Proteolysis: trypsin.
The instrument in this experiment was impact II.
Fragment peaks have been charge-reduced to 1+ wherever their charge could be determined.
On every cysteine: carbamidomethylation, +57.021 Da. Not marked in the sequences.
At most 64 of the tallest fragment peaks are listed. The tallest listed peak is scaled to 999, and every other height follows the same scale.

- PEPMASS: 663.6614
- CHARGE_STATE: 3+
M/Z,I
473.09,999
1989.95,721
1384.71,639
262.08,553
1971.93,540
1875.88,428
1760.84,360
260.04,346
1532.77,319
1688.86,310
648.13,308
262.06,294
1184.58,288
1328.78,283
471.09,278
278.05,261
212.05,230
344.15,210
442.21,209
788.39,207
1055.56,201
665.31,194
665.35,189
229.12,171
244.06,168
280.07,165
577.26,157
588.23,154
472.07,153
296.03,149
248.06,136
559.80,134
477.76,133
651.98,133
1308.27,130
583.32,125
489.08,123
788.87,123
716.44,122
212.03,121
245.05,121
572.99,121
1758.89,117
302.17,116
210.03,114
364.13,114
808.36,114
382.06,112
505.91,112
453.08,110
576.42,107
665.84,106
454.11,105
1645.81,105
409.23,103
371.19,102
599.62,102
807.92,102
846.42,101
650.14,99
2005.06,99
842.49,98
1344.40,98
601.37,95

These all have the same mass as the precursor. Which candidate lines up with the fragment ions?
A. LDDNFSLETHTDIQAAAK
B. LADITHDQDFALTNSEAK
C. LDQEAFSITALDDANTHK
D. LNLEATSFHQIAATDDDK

LDDNFSLETHTDIQAAAK (A).

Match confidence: 0.90
Fragment assignments: y13 1384.71; y17 1875.88; y16 1760.84; y11 1184.58; y10 1055.56; b2 229.12; b5-NH3 588.23; y9++ 477.76; y15 1645.81; y8++ 409.23; y6 601.37